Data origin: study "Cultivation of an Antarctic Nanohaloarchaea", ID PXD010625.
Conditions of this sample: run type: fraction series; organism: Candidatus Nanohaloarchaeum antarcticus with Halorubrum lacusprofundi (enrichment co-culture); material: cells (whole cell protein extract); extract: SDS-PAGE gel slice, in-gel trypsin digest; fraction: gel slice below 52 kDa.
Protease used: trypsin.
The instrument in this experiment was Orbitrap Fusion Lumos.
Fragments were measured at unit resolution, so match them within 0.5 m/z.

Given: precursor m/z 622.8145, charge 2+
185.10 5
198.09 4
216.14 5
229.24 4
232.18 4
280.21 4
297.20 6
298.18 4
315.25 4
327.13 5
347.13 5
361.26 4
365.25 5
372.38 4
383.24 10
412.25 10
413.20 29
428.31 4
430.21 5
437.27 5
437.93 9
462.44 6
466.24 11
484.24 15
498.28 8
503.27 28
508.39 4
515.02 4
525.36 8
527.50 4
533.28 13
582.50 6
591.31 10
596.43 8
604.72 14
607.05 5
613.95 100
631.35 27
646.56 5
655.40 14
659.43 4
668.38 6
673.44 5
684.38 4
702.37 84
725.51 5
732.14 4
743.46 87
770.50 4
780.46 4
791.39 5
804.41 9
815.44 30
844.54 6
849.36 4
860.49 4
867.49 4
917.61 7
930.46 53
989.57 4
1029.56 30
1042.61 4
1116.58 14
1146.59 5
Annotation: 198.09 = b2-H2O+, 216.14 = b2+, 297.20 = b3-H2O+, 315.25 = b3+, 347.13 = y2+, 412.25 = b4-H2O+, 413.20 = b4-NH3+, 428.31 = y3-H2O+, 430.21 = b4+, 466.24 = y8++, 503.27 = y4+, 525.36 = b5-H2O+, 596.43 = b6-H2O+, 613.95 = prec-H2O++, 631.35 = y5+, 684.38 = y6-H2O+, 702.37 = y6+, 815.44 = y7+, 930.46 = y8+, 1029.56 = y9+, 1116.58 = y10+
Suggested sequence: QSVDIAQGVD(+57.02)R 0.70; else other 0.30
Precursor neutral mass: 1243.614 Da